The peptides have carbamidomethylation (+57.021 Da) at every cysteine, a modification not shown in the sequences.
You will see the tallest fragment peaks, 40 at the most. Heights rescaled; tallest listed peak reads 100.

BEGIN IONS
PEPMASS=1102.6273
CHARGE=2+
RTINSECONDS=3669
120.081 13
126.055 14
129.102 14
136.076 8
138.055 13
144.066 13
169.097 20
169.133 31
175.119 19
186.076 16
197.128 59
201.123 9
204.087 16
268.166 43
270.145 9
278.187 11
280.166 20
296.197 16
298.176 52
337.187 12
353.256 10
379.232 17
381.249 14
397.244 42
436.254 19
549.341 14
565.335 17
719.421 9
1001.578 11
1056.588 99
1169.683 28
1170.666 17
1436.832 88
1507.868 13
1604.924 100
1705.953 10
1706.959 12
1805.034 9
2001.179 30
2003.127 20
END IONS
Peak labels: no assignments
Matches: unassigned
Measured neutral mass: 2203.240 Da

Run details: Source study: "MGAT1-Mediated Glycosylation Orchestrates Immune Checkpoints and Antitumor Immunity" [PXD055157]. The sample was prepared from Homo sapiens. The study examines how the glycosyltransferase MGAT1 controls CD73 glycosylation, dimerization and membrane translocation, driving immune evasion in triple-negative breast cancer. For the proteomics, Flag-tagged MGAT1 and its binding partners were immunopurified from MDA-MB-468 cells, with wild-type cells as the control, and identified by LC-MS/MS. Experimental condition: strain: MDA-MB-468; material: cell lysate; extract: anti-Flag immunopurification, on-bead digest. Digestion enzyme: trypsin. The spectra come from Q Exactive Plus, and fragmentation was by HCD.